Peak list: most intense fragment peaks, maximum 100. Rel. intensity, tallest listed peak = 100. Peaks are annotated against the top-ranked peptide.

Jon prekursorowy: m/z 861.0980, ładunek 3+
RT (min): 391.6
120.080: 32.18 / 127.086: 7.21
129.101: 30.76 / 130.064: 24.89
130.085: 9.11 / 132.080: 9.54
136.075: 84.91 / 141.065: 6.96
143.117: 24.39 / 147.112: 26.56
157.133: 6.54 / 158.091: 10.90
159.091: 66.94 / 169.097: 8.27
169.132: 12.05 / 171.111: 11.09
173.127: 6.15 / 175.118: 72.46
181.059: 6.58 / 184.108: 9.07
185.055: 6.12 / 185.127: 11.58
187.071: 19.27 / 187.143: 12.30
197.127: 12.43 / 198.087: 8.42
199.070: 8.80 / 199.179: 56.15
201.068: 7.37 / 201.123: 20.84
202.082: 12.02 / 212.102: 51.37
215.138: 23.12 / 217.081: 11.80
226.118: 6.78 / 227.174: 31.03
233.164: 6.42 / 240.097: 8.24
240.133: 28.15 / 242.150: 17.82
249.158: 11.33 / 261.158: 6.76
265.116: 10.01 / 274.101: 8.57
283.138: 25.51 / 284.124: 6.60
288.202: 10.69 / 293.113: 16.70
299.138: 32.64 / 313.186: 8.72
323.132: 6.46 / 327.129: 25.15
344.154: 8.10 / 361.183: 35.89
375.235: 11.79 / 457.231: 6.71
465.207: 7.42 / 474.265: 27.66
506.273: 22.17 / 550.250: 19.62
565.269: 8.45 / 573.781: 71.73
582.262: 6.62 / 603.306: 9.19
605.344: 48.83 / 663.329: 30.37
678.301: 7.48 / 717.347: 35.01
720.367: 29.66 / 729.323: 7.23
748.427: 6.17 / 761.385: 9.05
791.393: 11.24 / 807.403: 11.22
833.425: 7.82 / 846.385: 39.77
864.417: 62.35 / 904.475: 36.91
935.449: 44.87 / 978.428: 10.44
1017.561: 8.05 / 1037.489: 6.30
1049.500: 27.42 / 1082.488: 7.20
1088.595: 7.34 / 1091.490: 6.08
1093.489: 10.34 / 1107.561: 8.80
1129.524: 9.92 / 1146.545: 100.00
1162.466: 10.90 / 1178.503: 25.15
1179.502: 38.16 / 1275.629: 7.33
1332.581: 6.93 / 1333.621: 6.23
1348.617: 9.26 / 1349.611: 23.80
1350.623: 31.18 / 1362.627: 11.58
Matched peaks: y1 +R (175.118), y2 +L (288.202), y3 +S (375.235), y4 +M (506.273), y5 +V (605.344), y6 +D (720.367), y7 +S (807.403), y8 +G (864.417), y9 +A (935.449), y10 +N (1049.500), y11 +P (1146.545), y11++ (573.781), y13 +SE (1362.627), b2 +LI (227.174), b6 (663.329), b9 +IGA (904.475), b10 +L (1017.561), b11 +A (1088.595), y1-NH3 (158.091), y11-NH3 (1129.524), y11-NH3++ (565.269), a2 (199.179), internal IG-CO (143.117), internal AL-CO (157.133), internal IG (171.111), internal IS-CO (173.127), internal PN-CO (184.108), internal AL (185.127), internal GE (187.071), internal SE-H2O (199.070), internal IS (201.123), internal PN (212.102), internal SE (217.081), internal IGA (242.150), internal EY-CO (265.116), internal SGE (274.101), internal PNA (283.138), internal EY (293.113), internal GALA (313.186), Imm-Y (136.075)
Likeliest peptide: LISGEYIGALAMSEPNAGSDVMSLR
Probability correct: 90%
Mods: none; Monoisotopic mass: 2580.2564 Da; Backbone bonds with an ion: 17 of 24; Source protein: Isovaleryl-CoA dehydrogenase, mitochondrial (TRIADDRAFT_58314, B3S1J6); Protein positions: 148-172; Measured neutral mass: 2580.272 Da

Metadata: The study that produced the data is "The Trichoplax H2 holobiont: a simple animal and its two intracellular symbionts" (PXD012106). The sample was sourced from Trichoplax sp. H2. Conditions of this sample: material: whole animals. The proteins underwent trypsin digestion. Data were collected with HCD fragmentation on Q Exactive.